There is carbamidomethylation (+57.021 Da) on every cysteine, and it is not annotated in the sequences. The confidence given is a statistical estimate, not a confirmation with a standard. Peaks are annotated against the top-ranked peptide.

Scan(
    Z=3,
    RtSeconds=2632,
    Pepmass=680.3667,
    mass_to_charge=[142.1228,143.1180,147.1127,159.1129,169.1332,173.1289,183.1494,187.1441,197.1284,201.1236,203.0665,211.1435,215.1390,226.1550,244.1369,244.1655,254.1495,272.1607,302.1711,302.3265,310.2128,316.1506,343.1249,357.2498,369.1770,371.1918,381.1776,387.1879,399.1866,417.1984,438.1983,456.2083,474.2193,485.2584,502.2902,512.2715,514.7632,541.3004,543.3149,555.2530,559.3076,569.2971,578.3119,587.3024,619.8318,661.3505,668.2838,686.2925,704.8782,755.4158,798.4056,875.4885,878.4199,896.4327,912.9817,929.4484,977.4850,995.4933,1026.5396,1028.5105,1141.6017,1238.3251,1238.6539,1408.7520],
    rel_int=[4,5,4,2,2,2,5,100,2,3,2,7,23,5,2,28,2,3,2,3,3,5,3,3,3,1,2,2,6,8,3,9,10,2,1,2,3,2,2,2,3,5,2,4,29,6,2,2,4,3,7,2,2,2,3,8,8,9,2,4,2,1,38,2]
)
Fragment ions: 147.1127: y_1, 244.1655: y_2, 661.3505: y_7, 798.4056: y_8, 929.4484: y_9, 1028.5105: y_10, 514.7632: y_10++, 1141.6017: y_11, 1238.6539: y_12, 619.8318: y_12++, 1408.7520: y_14, 704.8782: y_14++, 912.9817: y_18++, 215.1390: b_2, 302.1711: b_3, 417.1984: b_4, 226.1550: y_2-H2O, 587.3024: y_6-NH3, 197.1284: b_2-H2O, 399.1866: b_4-H2O, 512.2715: b_5-H2O, 187.1441: a_2, 173.1289: internal IS-CO, 183.1494: internal IP-CO, 201.1236: internal IS, 203.0665: internal SD, 211.1435: internal IP, 254.1495: internal LTG-H2O, 272.1607: internal LTG, 310.2128: internal PLV, 316.1506: internal ISD, 371.1918: internal SSVP, 387.1879: internal DLTG, 578.3119: internal PLVMH
Proposed peptide: TISDLTGIPLVMHGSSSVPK (near certain)
PTMs: none; Calculated mass: 2038.0769 Da; Explained intensity: 76%; Backbone bonds with an ion: 12 of 19; Protein match: fructose-bisphosphate aldolase (QR46_0069, A0A132P0R7); Residues: 212-231; Observed mass: 2038.078 Da; Residues the ladder does not order: T1-I2, L5-T6, G7-I8, G14-V18

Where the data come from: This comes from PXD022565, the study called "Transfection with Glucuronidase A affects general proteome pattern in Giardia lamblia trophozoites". The sample was taken from Giardia duodenalis assemblage B. Experimental condition: strain: WBC6; material: trophozoites; genotype: wild type (untransfected); medium: modified TYI-S-33. Digestion was done with trypsin. Spectra from Q Exactive HF, fragmentation method HCD.